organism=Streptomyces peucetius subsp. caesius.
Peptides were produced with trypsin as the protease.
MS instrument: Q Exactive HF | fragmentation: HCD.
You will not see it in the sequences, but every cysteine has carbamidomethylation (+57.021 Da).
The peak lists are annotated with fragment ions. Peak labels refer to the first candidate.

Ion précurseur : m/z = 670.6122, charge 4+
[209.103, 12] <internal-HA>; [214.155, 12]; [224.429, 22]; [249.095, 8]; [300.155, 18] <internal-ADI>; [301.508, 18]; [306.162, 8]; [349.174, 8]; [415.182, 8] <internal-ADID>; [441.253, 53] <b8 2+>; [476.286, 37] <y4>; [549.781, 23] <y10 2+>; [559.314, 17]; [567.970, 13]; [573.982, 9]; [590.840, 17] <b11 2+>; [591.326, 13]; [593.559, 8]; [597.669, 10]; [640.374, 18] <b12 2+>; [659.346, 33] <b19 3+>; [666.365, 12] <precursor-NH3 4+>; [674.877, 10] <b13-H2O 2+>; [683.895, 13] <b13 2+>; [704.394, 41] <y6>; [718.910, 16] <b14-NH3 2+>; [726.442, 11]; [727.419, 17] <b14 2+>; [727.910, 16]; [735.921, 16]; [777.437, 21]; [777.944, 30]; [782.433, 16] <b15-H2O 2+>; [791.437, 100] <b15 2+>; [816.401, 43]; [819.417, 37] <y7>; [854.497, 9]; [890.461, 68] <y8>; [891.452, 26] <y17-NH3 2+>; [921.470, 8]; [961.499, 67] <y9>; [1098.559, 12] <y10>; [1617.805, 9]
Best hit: GSRPVRLDTVVVSSQHAADIDLTSR
Posterior probability: 0.90
Modified residues: none | Formula: C112H191N37O39 | Theoretical neutral mass: 2678.4100 Da | Matched intensity: 68% | Source protein: S-adenosylmethionine synthase (sam1, Q05H72) | Residues: 185-209 | Residues whose order the peaks leave open: G1-D8, T9-V11, I20-D21, L22-R25